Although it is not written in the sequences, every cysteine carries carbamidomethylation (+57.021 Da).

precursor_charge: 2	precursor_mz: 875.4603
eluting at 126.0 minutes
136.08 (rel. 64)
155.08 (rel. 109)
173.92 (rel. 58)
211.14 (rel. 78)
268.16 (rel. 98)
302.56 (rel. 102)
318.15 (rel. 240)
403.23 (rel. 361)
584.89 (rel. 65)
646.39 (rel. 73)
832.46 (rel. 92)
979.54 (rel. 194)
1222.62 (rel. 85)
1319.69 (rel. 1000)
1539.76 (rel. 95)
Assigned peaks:
1319.69 → y11
318.15 → internal PGY
979.54 → y8
155.08 → internal PG
268.16 → b3
1539.76 → y13
832.46 → y7
1222.62 → y10
211.14 → b2
646.39 → y6
136.08 → Y immonium
Sequence: LPGYPGWFWTVTVAR
Estimated probability: 99%
Modified residues: none; Theoretical neutral mass: 1748.9039 Da; Precursor mass error: +1.2 ppm; Intensity explained: 78%; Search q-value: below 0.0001; Measured neutral mass: 1748.906 Da; Stretches of unproven order: L1-P2, G6-W7, T10-R15

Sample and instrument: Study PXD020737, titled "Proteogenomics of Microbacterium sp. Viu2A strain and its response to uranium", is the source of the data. The sample is from Microbacterium sp. The sample: strain: Viu2A. Digestion enzyme: trypsin. Note that the instrument was Q Exactive HF.